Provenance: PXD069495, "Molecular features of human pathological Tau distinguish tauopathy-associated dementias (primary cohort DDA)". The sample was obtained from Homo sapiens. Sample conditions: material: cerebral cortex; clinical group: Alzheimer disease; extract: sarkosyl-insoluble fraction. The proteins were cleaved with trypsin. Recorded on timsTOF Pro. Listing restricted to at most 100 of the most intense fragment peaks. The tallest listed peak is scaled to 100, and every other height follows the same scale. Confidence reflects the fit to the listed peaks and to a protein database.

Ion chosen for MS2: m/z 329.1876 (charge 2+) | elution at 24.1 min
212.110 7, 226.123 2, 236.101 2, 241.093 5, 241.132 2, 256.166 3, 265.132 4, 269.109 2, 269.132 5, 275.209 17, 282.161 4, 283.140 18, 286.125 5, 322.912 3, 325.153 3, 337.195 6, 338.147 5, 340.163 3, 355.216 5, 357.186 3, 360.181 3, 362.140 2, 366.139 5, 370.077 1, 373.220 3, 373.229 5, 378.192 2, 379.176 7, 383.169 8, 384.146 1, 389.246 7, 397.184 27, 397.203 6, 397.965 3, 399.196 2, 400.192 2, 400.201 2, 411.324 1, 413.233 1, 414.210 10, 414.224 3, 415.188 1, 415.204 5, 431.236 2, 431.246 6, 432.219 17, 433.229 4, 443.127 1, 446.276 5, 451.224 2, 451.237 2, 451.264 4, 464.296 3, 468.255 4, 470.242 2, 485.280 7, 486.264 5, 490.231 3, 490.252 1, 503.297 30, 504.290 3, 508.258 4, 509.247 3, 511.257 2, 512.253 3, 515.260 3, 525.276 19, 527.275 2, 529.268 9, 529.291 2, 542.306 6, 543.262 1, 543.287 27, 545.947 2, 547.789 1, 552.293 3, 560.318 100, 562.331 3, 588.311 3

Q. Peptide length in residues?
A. It has 7 residues.

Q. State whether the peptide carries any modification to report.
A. No.

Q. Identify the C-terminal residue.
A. Lysine [K].

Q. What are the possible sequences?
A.
1) PGGGNKK (0.99)

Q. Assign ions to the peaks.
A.
| m/z | ion |
|---|---|
| 275.209 | y(2) |
| 446.276 | y(4) |
| 503.297 | y(5) |
| 560.318 | y(6) |
| 383.169 | b(5) |
| 486.264 | y(5)-NH3 |
| 543.287 | y(6)-NH3 |
| 366.139 | b(5)-NH3 |